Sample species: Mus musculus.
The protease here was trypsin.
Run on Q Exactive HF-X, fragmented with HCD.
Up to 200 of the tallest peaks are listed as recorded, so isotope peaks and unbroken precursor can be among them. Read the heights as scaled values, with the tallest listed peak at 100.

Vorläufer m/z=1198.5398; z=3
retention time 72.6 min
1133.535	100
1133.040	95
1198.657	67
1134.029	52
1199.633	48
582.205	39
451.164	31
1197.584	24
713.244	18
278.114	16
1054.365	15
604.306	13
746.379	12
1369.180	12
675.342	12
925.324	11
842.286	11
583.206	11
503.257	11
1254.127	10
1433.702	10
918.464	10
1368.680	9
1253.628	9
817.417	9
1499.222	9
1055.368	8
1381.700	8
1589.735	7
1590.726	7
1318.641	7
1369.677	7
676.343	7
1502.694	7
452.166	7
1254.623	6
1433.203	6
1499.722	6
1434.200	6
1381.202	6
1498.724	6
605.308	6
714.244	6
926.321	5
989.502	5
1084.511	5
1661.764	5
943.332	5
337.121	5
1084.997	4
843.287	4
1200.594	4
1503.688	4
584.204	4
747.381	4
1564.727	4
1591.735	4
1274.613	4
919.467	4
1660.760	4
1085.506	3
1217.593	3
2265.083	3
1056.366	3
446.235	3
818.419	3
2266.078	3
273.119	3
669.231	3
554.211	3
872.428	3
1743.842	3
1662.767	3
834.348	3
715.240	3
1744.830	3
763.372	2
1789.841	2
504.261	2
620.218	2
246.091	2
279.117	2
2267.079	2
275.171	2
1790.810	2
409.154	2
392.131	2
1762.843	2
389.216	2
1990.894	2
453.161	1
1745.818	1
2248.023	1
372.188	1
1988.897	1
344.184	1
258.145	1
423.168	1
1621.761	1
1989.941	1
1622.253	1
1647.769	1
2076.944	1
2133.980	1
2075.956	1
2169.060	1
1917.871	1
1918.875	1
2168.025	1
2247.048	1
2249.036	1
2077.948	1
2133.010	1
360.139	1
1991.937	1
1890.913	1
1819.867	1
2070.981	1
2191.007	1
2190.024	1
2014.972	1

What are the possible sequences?
[Acetyl]-MYNMM[Oxidation]ETELKPPGPQQASGGGGGGGNATAAATGGNQK (prob. 85%) / [Acetyl]-MYNM[Oxidation]METELKPPGPQQASGGGGGGGNATAAATGGNQK (prob. 10%)
The site of the modification is ambiguous.

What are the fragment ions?
275.171 -> y2+, 389.216 -> y3+, 446.235 -> y4+, 503.257 -> y5+, 604.306 -> y6+, 675.342 -> y7+, 746.379 -> y8+, 817.417 -> y9+, 918.464 -> y10+, 989.502 -> y11+, 1217.593 -> y14+, 1274.613 -> y15+, 1502.694 -> y19+, 1589.735 -> y20+, 1660.760 -> y21+, 2070.981 -> y25+, 2168.025 -> y26+, 1084.511 -> y26++, 2265.083 -> y27+, 1133.040 -> y27++, 1253.628 -> y29++, 1368.680 -> y31++, 1433.203 -> y32++, 337.121 -> b2+, 451.164 -> b3+, 582.205 -> b4+, 258.145 -> y2-NH3+, 372.188 -> y3-NH3+, 2247.048 -> y27-H2O+, 2248.023 -> y27-NH3+, 423.168 -> a3+, 554.211 -> a4+, 246.091 -> int. NM, 273.119 -> int. ASGG, 278.114 -> int. YN, 344.184 -> int. TEL, 360.139 -> int. ETE, 409.154 -> int. YNM, 605.308 -> int. PPGPQQ, 279.117 -> int. YN iso1, 452.166 -> b3+ iso1, 504.261 -> y5+ iso1, 583.206 -> b4+ iso1, 676.343 -> y7+ iso1, 747.381 -> y8+ iso1, 818.419 -> y9+ iso1, 919.467 -> y10+ iso1, 1133.535 -> y27++ iso1, 1134.029 -> y27++ iso2, 1254.127 -> y29++ iso1, 1254.623 -> y29++ iso2, 1369.180 -> y31++ iso1, 1369.677 -> y31++ iso2, 1433.702 -> y32++ iso1, 1434.200 -> y32++ iso2, 1503.688 -> y19+ iso1, 1590.726 -> y20+ iso1, 1591.735 -> y20+ iso2, 1661.764 -> y21+ iso1, 1662.767 -> y21+ iso2, 2249.036 -> y27-NH3+ iso1, 2266.078 -> y27+ iso1, 2267.079 -> y27+ iso2